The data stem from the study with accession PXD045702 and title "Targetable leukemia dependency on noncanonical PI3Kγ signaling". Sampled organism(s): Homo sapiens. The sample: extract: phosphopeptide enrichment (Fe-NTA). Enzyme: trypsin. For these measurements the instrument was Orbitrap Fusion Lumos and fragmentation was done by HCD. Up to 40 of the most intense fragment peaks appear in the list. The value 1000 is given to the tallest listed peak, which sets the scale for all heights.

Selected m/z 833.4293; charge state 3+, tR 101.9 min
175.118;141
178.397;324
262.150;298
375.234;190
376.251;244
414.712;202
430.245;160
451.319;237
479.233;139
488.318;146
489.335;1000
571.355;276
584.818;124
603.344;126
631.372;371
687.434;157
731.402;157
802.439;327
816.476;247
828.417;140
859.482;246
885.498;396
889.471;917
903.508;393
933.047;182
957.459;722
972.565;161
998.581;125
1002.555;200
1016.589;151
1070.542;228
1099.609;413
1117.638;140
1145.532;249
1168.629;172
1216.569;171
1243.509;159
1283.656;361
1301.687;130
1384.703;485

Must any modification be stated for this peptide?
The answer is yes: a TMTpro tag on the N-terminus and phosphorylation on S10.

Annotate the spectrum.
489.335 -> b2; 889.471 -> y8; 1384.703 -> y13-H3PO4; 1099.609 -> y10; 885.498 -> b6-H2O; 903.508 -> b6; 1283.656 -> y12-H3PO4; 802.439 -> y7; 262.150 -> y2; 816.476 -> b5; 376.251 -> b1; 1002.555 -> y9; 375.234 -> y3; 1168.629 -> y11-H3PO4; 731.402 -> y6; 687.434 -> b4; 1016.589 -> b7; 488.318 -> y4; 175.118 -> y1; 1117.638 -> b8; 1301.687 -> b10-H3PO4; 603.344 -> y5; 998.581 -> b7-H2O; 584.818 -> y11-H3PO4(2+)

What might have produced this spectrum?
  (tmtpro)-AIPTESITDS(ph)PISAQDLLSR (99%)

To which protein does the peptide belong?
Zinc finger protein 282 (ZNF282, Q9UDV7), residues 310 to 329.

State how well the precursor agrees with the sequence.
Since the calculated m/z is 833.4285, the error works out to +0.9 ppm.